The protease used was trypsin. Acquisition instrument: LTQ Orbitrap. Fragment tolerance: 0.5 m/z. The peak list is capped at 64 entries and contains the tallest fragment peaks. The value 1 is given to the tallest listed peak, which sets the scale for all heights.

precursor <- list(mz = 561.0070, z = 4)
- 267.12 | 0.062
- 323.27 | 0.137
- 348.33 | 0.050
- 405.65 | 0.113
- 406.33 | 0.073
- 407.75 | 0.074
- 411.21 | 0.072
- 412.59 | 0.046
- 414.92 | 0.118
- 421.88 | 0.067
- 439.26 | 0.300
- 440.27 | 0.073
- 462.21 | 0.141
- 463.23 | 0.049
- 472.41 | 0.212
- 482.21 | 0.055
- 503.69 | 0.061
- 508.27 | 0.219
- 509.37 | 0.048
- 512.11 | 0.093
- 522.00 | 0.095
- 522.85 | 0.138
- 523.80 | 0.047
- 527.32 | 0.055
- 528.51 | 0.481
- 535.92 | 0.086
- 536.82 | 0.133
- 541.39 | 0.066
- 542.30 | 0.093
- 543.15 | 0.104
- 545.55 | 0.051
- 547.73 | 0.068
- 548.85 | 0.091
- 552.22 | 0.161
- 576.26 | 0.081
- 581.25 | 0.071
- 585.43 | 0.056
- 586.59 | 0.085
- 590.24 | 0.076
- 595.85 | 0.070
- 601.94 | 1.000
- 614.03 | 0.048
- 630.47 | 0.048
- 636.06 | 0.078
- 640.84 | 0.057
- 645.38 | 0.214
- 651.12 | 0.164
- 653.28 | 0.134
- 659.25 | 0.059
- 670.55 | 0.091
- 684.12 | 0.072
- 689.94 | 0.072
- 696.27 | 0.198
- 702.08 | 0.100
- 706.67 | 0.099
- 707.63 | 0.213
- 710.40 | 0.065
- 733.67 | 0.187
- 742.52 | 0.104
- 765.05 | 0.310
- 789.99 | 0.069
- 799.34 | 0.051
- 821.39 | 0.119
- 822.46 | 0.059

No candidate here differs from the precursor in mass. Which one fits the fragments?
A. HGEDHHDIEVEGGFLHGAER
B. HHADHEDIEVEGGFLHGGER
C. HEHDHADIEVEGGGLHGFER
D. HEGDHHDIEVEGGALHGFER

D fits best. The matched b and y ions number 15 for A, 7 for B, 12 for C and 22 for D.

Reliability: 0.99
Assigned peaks: 601.94 (y16³⁺) | 765.05 (y14²⁺) | 439.26 (b4) | 508.27 (y4) | 645.38 (y5) | 707.63 (y13²⁺) | 651.12 (y12²⁺) | 323.27 (y5²⁺) | 536.82 (y10²⁺) | 414.92 (b7²⁺) | 742.52 (b14²⁺) | 535.92 (b9²⁺) | 586.59 (y11²⁺) | 576.26 (b5) | 440.27 (b4+i) | 267.12 (b2) | 585.43 (b10²⁺) | 509.37 (y4+i)